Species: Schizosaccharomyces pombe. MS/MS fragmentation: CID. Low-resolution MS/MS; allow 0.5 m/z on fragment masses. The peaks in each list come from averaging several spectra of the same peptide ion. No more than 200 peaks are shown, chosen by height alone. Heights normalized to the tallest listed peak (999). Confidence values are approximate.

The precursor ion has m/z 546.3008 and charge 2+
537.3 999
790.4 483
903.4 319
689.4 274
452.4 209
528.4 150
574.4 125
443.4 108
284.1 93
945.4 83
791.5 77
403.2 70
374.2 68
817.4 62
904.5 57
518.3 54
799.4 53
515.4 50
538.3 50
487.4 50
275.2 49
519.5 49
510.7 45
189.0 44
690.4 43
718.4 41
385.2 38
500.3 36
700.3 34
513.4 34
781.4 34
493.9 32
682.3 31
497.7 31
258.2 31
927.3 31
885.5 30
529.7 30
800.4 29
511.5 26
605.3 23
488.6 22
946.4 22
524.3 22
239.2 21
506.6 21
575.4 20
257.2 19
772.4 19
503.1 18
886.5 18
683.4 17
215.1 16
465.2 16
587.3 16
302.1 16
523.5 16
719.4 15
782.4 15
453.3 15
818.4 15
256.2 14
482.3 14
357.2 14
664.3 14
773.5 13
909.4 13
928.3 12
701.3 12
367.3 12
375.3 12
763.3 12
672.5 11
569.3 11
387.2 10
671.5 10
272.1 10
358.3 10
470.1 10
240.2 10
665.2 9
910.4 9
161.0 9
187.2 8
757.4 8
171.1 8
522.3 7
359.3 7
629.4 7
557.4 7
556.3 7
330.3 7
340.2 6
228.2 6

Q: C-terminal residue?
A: Lysine (K)

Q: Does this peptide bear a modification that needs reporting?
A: No, none to report.

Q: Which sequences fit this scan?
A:
- STLTDSLVQK, probability 0.99

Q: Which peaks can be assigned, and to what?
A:
mz,ion
537.3,precursor-H2O++
790.4,y7
903.4,y8
689.4,y6
452.4,y8++
574.4,y5
443.4,y8-H2O++
284.1,b3-H2O
945.4,b9
791.5,y7 13C
403.2,b4
374.2,y3
817.4,b8
904.5,y8 13C
518.3,b5
799.4,b8-H2O
487.4,y4
275.2,y2
189.0,b2
718.4,b7
385.2,b4-H2O
500.3,b5-H2O
700.3,b7-H2O
258.2,y2-NH3
885.5,y8-H2O
800.4,b8-H2O 13C
605.3,b6
946.4,b9 13C
575.4,y5 13C
719.4,b7 13C
818.4,b8 13C
701.3,b7-H2O 13C
375.3,y3 13C

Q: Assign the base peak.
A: m/z 537.3 is labelled precursor-H2O++, which refers to the whole peptide after loss of water.